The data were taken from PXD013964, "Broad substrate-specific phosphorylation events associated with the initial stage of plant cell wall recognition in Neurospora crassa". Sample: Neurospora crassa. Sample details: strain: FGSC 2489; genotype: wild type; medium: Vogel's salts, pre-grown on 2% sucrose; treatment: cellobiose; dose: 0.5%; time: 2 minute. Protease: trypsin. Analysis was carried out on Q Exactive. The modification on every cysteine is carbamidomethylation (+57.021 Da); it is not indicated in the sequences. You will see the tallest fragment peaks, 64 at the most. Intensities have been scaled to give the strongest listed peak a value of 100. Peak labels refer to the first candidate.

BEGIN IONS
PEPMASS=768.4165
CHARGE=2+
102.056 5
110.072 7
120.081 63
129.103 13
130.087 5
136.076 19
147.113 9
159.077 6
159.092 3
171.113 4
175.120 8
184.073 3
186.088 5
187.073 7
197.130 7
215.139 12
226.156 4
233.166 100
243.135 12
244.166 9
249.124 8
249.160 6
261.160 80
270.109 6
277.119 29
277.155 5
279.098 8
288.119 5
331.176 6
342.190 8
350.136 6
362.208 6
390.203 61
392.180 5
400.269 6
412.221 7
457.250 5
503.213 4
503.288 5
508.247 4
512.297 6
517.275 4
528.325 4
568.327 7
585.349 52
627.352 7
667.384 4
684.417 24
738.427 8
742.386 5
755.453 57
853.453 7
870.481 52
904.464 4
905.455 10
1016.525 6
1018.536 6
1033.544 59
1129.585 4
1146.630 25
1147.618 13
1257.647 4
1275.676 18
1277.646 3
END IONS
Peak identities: [(102.06, "E immonium"), (120.08, "F immonium"), (129.10, "y1-H2O"), (130.09, "y1-NH3"), (136.08, "Y immonium"), (147.11, "y1"), (159.08, "DA-CO internal"), (171.11, "AV internal"), (186.09, "GQ internal"), (187.07, "DA internal"), (215.14, "EL-CO internal"), (226.16, "y2-H2O"), (233.17, "a2"), (243.14, "EL internal"), (244.17, "y2"), (249.12, "FE-CO internal"), (249.16, "LY-CO internal"), (261.16, "b2"), (277.12, "FE internal"), (277.16, "LY internal"), (279.10, "YD internal"), (342.19, "GQR internal"), (350.14, "YDA internal"), (362.21, "a3"), (390.20, "b3"), (392.18, "LYD internal"), (400.27, "y3"), (503.29, "b4"), (517.28, "y9++"), (528.33, "y4"), (568.33, "y5-NH3"), (585.35, "y5"), (667.38, "y6-NH3"), (684.42, "y6"), (738.43, "y7-NH3"), (755.45, "y7"), (853.45, "y8-NH3"), (870.48, "y8"), (1016.53, "y9-NH3"), (1033.54, "y9"), (1146.63, "y10"), (1275.68, "y11")]
First choice: LFELYDAVGQRPK
ID confidence: confident
Mods: none
Intensity explained: 87%
Cleavages seen: 11 of 12
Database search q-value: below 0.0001
Source protein: Glutathione S-transferase (NCU04676, Q1K6E9)